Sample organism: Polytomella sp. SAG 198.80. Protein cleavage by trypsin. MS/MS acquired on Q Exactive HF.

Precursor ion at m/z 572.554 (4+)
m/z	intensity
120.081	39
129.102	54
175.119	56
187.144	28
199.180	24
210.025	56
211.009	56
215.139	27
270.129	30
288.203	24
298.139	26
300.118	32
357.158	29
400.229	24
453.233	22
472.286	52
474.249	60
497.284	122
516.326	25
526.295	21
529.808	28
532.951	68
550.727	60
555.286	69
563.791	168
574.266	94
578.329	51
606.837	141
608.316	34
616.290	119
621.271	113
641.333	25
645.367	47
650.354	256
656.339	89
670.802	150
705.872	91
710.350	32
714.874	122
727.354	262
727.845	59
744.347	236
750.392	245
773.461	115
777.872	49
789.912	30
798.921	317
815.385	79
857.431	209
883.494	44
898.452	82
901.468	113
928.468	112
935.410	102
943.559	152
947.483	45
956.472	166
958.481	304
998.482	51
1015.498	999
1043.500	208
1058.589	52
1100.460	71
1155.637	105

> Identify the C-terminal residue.
Arginine, i.e. R.

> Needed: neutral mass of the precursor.
By the relation M = (m/z − 1.00728) × 4, M is 2286.187 Da.

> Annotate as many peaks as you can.
y15^2 at 798.921 | y12^2 at 650.354 | y14^2 at 750.392 | y8 at 943.559 | y11^2 at 606.837 | y13^2 at 714.874 | y6 at 773.461 | y10 at 1155.637 | y13-H2O^2 at 705.872 | y15^3 at 532.951 | y1 at 175.119 | y8^2 at 472.286 | y9 at 1058.589 | y10^2 at 578.329 | y5 at 645.367 | immonium F at 120.081 | y15-H2O^2 at 789.912 | y9^2 at 529.808 | PAE internal at 298.139 | y4 at 516.326 | a2 at 199.180

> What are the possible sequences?
IIDTTFPAESGPDGLKENVKR (confidence 0.99)

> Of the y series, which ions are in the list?
y1, y4, y5, y6, y8, y9, y10, y11, y12, y13, y14 and y15.

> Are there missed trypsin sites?
After K16 and K20; 2 in total.

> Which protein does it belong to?
Glutamine amidotransferase type-2 domain-containing protein (PPAR00522_LOCUS19650, A0A7S0VRE8, Polytomella parva), residues 691 to 711; number of other genes with the same peptide: 2.

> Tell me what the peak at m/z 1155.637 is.
Peak at m/z 1155.637, assigned y10: the last 10 residues (PDGLKENVKR), charge 1+.